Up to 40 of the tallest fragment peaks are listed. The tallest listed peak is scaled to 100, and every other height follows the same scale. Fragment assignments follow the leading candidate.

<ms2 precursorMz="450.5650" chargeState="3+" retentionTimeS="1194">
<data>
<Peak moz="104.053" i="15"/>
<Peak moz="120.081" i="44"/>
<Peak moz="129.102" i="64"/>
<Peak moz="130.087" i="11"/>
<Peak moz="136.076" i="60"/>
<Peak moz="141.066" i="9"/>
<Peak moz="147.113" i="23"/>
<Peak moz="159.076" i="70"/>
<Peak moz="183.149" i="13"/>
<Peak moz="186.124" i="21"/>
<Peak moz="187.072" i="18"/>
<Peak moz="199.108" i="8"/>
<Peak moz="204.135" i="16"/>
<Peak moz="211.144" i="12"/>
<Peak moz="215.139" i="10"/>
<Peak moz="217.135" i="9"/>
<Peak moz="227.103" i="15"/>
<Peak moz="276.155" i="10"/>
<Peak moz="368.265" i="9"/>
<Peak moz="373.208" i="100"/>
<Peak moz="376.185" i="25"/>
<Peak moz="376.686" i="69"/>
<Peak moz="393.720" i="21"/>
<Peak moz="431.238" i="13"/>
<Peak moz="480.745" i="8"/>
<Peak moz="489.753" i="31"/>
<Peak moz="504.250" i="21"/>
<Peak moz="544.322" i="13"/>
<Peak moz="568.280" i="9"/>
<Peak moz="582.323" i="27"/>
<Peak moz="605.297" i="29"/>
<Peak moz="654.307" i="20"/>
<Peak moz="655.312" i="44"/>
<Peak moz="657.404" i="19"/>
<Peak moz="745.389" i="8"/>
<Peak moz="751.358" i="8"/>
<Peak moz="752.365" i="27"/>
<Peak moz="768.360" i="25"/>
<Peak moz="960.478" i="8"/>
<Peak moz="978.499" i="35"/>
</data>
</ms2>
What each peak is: 147.113: y1, 276.155: y2, 373.208: y3, 504.250: y4, 605.297: y5, 768.360: y6, 978.499: y8, 489.753: y8 2+, 187.072: b2, 582.323: b6, 745.389: b7, 129.102: y1-H2O, 130.087: y1-NH3, 960.478: y8-H2O, 480.745: y8-H2O 2+, 159.076: a2, 183.149: internal PL-CO, 186.124: internal GK, 199.108: internal PE-CO, 211.144: internal PL, 227.103: internal PE, 104.053: imm M, 136.076: imm Y
Matches:
* DAGKPLYTMPEK [99%]
Mods: none; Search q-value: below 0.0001; Source protein: Polysulphide reductase NrfD (Celly_1858, F0RCI4); Protein positions: 459-470; Organism: Cellulophaga lytica; Neutral mass: 1348.673 Da; Order not fixed by the main ion series: D1-A2, G3-K4, P5-L6

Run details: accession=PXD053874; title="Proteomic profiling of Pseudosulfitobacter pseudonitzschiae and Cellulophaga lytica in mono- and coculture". Species listed for the study: Cellulophaga lytica and Pseudosulfitobacter pseudonitzschiae. Experimental condition: material: cells from agar colonies; medium: RMAR agar (1.2% agar). Digest: trypsin. How were the spectra acquired? On Orbitrap Exploris 480, using HCD.